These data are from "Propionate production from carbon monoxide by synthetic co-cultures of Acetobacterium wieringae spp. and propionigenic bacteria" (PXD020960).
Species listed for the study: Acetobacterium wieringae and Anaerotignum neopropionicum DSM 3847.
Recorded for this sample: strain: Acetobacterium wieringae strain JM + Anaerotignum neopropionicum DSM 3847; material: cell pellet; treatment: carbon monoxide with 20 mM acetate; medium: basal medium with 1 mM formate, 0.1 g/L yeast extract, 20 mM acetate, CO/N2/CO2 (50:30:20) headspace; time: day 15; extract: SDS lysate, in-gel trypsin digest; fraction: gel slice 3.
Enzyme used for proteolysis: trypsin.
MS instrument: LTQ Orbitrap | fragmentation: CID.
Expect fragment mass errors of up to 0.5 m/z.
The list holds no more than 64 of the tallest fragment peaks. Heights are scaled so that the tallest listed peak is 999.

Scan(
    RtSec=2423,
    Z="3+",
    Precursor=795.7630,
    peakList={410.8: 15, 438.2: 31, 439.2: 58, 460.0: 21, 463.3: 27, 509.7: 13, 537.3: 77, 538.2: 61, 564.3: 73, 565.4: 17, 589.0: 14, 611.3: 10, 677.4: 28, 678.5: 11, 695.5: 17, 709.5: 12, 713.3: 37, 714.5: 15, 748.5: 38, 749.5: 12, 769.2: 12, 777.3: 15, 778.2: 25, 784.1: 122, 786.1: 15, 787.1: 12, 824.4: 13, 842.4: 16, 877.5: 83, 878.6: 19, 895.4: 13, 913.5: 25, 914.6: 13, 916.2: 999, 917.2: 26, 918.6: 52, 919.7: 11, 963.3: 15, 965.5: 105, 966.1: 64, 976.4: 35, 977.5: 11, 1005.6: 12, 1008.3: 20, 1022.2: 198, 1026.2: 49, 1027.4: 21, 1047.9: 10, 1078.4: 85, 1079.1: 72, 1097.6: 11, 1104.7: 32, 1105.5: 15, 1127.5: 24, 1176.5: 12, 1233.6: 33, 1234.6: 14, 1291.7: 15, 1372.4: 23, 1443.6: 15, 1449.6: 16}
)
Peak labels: 916.2: y15(2+), 1022.2: y17(2+), 965.5: y16(2+), 1078.4: y18(2+), 537.3: b5-H2O, 439.2: b4-NH3, 918.6: y7, 438.2: b4-H2O, 460.0: y7(2+), 919.7: y7+i
Putative peptide: QTILVPEAELDEEPLYKIER
ID confidence: fairly high
Molecular formula: C107H173N25O36
Theoretical neutral mass: 2384.2475 Da
Precursor mass error: +8.2 ppm
Intensity explained: 55%
Bond coverage: 5 of 19
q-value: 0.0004
From protein: Ribosome hibernation promoting factor (yvyD, A0A136WIR5)
Residues: 108-127
Measured neutral mass: 2384.267 Da